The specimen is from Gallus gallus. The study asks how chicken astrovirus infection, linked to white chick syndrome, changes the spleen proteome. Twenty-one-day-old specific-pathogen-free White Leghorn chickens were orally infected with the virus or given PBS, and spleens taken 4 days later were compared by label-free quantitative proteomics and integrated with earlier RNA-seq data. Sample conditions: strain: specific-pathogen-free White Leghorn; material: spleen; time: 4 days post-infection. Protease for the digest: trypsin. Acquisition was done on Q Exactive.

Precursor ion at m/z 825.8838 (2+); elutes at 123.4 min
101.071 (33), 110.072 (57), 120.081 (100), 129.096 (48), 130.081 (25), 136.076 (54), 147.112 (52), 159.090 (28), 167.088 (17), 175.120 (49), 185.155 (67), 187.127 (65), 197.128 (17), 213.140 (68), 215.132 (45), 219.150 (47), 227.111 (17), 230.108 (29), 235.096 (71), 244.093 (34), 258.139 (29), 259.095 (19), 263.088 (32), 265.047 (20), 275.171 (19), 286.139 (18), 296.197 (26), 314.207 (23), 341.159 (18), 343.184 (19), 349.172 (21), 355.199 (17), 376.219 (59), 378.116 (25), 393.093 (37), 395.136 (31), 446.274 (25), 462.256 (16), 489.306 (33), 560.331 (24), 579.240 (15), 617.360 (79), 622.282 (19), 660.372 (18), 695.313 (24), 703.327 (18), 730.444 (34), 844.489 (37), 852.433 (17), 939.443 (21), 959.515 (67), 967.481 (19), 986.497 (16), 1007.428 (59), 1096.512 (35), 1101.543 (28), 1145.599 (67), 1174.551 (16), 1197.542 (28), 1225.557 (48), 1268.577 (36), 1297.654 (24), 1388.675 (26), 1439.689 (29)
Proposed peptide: IC[Methylthio]DQWDNLGALTQK, 99%
PTMs: methylthio (MMTS) blocking on C2; Calculated monoisotopic mass: 1649.7542 Da; Precursor error: -0.7 ppm; Explained intensity: 31%; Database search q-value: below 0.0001; Neutral mass: 1649.753 Da; Stretches of unproven order: I1-C2
Fragment assignments:
m/z 147.11: y1 +K
m/z 275.17: y2 +Q
m/z 376.22: y3 +T
m/z 489.31: y4 +L
m/z 560.33: y5 +A
m/z 617.36: y6 +G
m/z 730.44: y7 +L
m/z 844.49: y8 +N
m/z 959.52: y9 +D
m/z 1145.60: y10 +W
m/z 1388.68: y12 +DQ
m/z 263.09: b2 +IC[Methylthio]
m/z 378.12: b3 +D
m/z 235.10: a2
m/z 101.07: imm Q
m/z 159.09: imm W
Likely also present: VLTLEEDYNLLSDK [z=2] - b3 314.21, y3 349.17, y4 462.26, y9 1096.51, y10 1225.56, y12 1439.69